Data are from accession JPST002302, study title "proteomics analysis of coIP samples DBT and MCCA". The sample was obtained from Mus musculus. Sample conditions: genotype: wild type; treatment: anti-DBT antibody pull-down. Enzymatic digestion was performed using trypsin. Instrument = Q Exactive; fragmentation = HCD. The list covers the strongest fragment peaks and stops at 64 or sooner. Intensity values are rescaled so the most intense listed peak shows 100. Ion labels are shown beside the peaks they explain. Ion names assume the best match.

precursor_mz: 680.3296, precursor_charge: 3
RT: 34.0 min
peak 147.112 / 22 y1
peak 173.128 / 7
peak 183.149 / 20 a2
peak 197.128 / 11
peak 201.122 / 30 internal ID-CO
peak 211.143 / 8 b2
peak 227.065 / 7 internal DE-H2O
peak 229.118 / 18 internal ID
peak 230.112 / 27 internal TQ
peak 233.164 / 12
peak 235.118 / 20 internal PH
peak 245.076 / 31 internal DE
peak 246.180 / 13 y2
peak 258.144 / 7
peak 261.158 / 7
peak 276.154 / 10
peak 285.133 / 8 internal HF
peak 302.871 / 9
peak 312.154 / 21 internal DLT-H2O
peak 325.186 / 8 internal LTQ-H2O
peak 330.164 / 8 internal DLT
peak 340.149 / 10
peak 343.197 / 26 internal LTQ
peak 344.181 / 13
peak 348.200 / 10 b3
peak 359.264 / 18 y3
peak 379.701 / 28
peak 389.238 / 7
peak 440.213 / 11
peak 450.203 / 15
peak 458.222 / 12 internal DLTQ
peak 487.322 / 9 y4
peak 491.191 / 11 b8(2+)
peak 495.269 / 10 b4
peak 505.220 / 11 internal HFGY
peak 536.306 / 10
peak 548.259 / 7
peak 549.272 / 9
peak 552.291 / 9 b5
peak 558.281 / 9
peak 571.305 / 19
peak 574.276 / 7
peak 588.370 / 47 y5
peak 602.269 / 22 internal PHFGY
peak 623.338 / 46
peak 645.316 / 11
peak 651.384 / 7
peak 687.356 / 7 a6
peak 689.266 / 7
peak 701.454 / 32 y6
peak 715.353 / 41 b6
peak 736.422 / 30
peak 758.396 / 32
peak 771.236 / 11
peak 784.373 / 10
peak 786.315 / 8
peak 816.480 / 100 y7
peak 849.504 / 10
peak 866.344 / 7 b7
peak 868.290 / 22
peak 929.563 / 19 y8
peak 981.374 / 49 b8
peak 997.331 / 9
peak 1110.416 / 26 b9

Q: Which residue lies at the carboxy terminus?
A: That is lysine (K).

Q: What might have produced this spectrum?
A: IPHFGYC(+47.98)DEIDLTQLVK
Certainty: 0.90
Runners-up: n/a

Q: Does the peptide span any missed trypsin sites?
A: No site was missed.

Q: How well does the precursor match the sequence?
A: m/z calculated: 680.3312. Resulting error: -2.3 ppm.